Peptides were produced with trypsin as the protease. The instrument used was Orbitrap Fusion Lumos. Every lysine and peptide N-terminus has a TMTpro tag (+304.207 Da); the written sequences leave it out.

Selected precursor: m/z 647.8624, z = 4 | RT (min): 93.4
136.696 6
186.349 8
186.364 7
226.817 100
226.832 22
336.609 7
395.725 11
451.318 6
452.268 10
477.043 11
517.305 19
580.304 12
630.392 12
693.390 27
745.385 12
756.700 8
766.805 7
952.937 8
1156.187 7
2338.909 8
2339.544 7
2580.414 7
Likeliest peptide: AM[+15.9949]GLPLLAVSGVEADDVIGTLAR (low)
Ion assignments: y5 = 517.305, y6 = 630.392, b3 = 580.304, b4 = 693.390